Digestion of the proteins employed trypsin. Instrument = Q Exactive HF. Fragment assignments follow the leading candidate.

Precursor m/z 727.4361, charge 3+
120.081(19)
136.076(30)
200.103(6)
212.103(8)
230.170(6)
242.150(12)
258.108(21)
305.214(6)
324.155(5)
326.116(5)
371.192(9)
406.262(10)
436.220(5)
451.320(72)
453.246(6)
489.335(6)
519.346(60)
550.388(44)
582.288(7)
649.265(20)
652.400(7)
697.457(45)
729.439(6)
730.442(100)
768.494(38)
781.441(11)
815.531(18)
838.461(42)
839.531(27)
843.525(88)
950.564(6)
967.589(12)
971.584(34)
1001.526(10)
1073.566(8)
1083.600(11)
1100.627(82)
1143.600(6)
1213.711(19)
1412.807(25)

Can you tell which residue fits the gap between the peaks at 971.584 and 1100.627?
A residue mass of 129.043, that of glutamate (E), matches the observed gap of 129.043.

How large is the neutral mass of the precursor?
2179.286 Da [(m/z − 1.00728) × 3].

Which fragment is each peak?
  120.081 Imm-F
  200.103 QA internal
  212.103 PN internal
  242.150 IQ internal
  258.108 QE internal
  305.214 cleaved tag
  371.192 IQE internal
  406.262 b1
  451.320 y1
  453.246 PNIQ internal
  519.346 b2
  550.388 y2
  582.288 PNIQE internal
  697.457 y3
  730.442 b4
  768.494 y4
  815.531 a5
  839.531 y5
  843.525 b5
  950.564 y6-NH3
  967.589 y6
  971.584 b6
  1083.600 b7-NH3
  1100.627 b7
  1213.711 b8
  1412.807 b10

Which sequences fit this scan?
{"[+304.2071]-TLPNIQEIQAAFVK[+304.2071]": 0.99}

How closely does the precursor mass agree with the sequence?
The expected m/z is 727.4360, making the error +0.1 ppm.

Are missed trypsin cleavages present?
Zero missed sites.

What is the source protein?
Myotubularin related protein 10 (Mtmr10, G3V810), residues 337 to 350.

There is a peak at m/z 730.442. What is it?
Peak m/z 730.442 -> b4: the first 4 residues (TLPN), charge 1+.